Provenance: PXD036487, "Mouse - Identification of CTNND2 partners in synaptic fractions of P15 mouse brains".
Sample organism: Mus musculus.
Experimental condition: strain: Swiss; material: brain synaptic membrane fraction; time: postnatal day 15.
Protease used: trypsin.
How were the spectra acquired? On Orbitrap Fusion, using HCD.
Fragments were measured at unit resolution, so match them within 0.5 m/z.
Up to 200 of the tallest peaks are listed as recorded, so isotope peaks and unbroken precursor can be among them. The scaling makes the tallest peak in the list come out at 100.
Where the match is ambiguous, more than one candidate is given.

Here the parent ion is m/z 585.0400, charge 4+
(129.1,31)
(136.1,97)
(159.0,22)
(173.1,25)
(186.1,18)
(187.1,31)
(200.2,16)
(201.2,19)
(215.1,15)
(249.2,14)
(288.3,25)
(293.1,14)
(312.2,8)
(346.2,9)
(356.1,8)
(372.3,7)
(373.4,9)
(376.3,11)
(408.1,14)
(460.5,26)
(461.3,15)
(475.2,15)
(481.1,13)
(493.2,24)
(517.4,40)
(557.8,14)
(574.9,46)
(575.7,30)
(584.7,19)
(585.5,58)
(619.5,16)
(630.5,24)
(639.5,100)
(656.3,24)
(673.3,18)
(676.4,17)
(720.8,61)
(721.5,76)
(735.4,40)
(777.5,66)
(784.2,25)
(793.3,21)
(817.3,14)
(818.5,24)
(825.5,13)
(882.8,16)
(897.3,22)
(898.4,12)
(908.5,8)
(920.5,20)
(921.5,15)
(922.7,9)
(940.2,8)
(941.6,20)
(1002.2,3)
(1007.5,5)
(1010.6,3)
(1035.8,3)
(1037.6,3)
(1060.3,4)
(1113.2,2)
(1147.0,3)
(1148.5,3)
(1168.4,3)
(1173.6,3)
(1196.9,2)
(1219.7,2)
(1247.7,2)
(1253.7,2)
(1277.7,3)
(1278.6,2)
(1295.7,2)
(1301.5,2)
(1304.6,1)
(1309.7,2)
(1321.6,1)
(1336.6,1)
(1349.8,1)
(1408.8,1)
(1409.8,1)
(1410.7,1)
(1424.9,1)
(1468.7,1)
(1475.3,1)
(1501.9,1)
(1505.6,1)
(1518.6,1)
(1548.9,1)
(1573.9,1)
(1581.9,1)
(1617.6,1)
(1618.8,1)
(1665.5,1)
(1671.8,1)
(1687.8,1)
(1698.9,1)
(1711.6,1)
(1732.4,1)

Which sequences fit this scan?
1. FTDEYQLYEDIGKGAFSVVR (99%)

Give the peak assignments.
- 136.1: imm(Y)
- 187.1: y3^2
- 249.2: b2
- 346.2: b3-18
- 373.4: y3
- 475.2: b4-18
- 481.1: y13^3
- 493.2: b4
- 517.4: y10^2
- 574.9: y11^2
- 630.5: y12-18^2
- 639.5: y12^2
- 656.3: b5
- 720.8: y13^2
- 735.4: y7
- 777.5: y14^2
- 784.2: b6
- 897.3: b7
- 898.4: b7+i
- 920.5: y9
- 921.5: y9+i
- 1148.5: y11
- 1277.7: y12
- 1278.6: y12+i
- 1304.6: b10